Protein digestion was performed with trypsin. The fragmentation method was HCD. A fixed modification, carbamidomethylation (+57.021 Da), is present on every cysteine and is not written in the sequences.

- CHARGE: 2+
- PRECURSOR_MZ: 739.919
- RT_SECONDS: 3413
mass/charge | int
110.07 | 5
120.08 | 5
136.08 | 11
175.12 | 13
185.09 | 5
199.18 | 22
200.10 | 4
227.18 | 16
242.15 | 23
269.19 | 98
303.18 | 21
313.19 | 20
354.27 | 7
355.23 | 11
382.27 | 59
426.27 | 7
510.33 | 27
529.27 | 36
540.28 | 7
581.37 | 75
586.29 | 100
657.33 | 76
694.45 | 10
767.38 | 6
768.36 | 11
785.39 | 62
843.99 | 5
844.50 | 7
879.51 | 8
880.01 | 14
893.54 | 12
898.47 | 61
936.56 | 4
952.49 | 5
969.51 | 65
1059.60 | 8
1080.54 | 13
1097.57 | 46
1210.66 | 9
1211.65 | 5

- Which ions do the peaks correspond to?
  175.12 y1 | 303.18 y3 | 529.27 y5 | 586.29 y6 | 657.33 y7 | 785.39 y8 | 898.47 y9 | 969.51 y10 | 1097.57 y11 | 1210.66 y12 | 269.19 b2 | 382.27 b3 | 510.33 b4 | 581.37 b5 | 694.45 b6 | 893.54 b8 | 767.38 y8-H2O | 768.36 y8-NH3 | 952.49 y10-NH3 | 1080.54 y11-NH3 | 540.28 y11-H2O(2+) | 354.27 a3 | 199.18 internal LL-CO | 200.10 internal QA | 227.18 internal LL | 242.15 internal LQ | 313.19 internal LQA | 355.23 internal LLQ | 426.27 internal LLQA

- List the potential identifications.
  [Acetyl]-LLLQALQAGPEGAR
Reliability: firm, 99%

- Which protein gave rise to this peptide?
  Fanconi anemia group E protein (FANCE, Q9HB96), residues 28 to 41.

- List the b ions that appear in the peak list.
  b2, b3, b4, b5, b6 and b8.

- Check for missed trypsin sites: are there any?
  No site was missed.

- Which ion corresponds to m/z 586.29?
  The peak at m/z 586.29 belongs to y6, i.e. the last 6 residues (GPEGAR), charge 1+.